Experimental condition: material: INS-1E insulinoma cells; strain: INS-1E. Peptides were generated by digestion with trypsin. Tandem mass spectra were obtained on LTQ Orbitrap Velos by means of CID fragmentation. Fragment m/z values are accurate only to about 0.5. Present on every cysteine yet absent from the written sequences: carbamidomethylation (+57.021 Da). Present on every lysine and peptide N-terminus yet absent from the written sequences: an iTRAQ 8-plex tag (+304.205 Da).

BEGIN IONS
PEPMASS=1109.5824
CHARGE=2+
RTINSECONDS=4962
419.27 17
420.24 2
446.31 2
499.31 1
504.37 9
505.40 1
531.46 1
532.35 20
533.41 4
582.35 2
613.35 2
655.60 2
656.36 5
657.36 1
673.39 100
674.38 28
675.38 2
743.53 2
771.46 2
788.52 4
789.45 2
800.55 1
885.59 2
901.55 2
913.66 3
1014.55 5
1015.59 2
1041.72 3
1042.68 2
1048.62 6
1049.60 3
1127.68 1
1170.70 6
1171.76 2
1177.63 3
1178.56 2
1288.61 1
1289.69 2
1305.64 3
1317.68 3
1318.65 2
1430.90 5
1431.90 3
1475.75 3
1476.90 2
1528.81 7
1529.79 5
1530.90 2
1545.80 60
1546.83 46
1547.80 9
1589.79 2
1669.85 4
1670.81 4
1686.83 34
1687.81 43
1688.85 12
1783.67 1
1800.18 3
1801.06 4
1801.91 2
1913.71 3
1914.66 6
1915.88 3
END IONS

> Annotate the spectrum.
673.39 (y5); 788.52 (y6); 901.55 (y7); 1048.62 (y8); 1177.63 (y9); 1305.64 (y10); 1475.75 (y12); 1589.79 (y13); 1686.83 (y14); 419.27 (b1); 532.35 (b2); 913.66 (b6); 1041.72 (b7); 1170.70 (b8); 1317.68 (b9); 1430.90 (b10); 1545.80 (b11); 656.36 (y5-NH3); 1669.85 (y14-NH3); 1528.81 (b11-NH3); 504.37 (a2); 1289.69 (a9); 420.24 (b1 M+1); 533.41 (b2 M+1); 657.36 (y5-NH3 M+1); 674.38 (y5 M+1); 789.45 (y6 M+1); 1042.68 (b7 M+1); 1049.60 (y8 M+1); 1171.76 (b8 M+1); 1178.56 (y9 M+1); 1318.65 (b9 M+1); 1431.90 (b10 M+1); 1476.90 (y12 M+1); 1529.79 (b11-NH3 M+1); 1546.83 (b11 M+1); 1670.81 (y14-NH3 M+1); 1687.81 (y14 M+1)

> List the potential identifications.
1) NIPNGLQEFLDPLCQR - very strong, 99%

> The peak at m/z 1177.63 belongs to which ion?
The peak at m/z 1177.63 belongs to y9, i.e. the last 9 residues (EFLDPLCQR), charge 1+.

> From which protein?
Afadin (Afdn, O35889, Rattus norvegicus), residues 954 to 969; it is shared, with other genes numbering 1.

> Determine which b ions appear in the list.
b1, b2, b6, b7, b8, b9, b10 and b11.